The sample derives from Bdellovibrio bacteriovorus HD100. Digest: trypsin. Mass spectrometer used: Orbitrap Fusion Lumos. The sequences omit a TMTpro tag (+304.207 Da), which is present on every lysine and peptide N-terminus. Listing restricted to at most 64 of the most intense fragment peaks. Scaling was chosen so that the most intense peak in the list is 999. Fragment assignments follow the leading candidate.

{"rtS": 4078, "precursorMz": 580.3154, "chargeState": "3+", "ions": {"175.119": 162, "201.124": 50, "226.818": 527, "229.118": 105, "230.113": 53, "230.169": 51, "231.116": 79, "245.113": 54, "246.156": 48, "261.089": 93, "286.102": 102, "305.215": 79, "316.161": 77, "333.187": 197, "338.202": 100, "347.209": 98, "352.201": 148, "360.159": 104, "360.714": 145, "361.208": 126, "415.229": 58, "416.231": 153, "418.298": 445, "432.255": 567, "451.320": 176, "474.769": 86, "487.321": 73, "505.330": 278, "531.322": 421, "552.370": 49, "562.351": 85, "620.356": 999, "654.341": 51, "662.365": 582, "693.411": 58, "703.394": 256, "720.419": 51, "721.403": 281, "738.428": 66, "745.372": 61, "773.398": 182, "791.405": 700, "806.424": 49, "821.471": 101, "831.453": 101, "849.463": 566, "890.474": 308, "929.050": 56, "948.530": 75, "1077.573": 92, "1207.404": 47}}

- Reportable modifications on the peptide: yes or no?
  No, nothing to report.

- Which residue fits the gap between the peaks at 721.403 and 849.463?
  The gap comes to 128.060. The residue that fits is glutamine (Q), residue mass 128.059.

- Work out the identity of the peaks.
  y1 at 175.119, internal-VE-CO at 201.124, internal-VE at 229.118, internal-TQ at 230.113, internal-MV at 231.116, y2 at 246.156, internal-EM at 261.089, whole tag at 305.215, y3-NH3 at 316.161, y3 at 333.187, internal-VEM at 360.159, y4-NH3 at 415.229, b1 at 418.298, y4 at 432.255, b2-H2O at 487.321, b2 at 505.330, y5 at 531.322, b3 at 620.356, y6 at 662.365, a4 at 693.411, b4-H2O at 703.394, b4 at 721.403, y7-H2O at 773.398, y7 at 791.405, a5 at 821.471, b5-H2O at 831.453, b5 at 849.463, y8 at 890.474, b6 at 948.530, b7 at 1077.573

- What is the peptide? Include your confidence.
  LSDTQVEMVVSAR
Chance of being right: 99%
Next best: none in contention